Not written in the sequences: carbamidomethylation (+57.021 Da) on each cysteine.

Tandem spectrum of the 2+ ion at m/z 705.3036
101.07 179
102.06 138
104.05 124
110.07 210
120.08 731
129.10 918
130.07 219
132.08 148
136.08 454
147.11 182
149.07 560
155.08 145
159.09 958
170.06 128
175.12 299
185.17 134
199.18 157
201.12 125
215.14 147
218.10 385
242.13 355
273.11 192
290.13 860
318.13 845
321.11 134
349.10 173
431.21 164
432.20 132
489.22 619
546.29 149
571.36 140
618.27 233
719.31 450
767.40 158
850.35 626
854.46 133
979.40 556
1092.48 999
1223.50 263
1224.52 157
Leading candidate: WMLEMTEGPCR, secure
Modified residues: only the fixed ones; Calculated monoisotopic mass: 1408.5938 Da; Precursor error: -0.8 ppm; Source protein: WD repeat and FYVE domain-containing protein 3 (WDFY3, Q8IZQ1); Location: 2369-2379; Protein's organism: Homo sapiens
Annotated peaks: 175.12: y1; 432.20: y3; 489.22: y4; 618.27: y5; 719.31: y6; 850.35: y7; 979.40: y8; 1092.48: y9; 1223.50: y10; 318.13: b2; 431.21: b3; 290.13: a2; 155.08: internal-GP; 102.06: imm E; 104.05: imm M; 159.09: imm W; 1224.52: y10 iso1

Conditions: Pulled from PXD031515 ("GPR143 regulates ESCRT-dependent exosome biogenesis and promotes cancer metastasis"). Sample source (organism): Homo sapiens. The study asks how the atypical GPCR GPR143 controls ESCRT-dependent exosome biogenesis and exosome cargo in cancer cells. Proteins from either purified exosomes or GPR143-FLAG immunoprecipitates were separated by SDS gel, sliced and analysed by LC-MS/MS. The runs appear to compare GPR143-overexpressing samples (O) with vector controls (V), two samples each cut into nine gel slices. The peptides were measured on Q Exactive.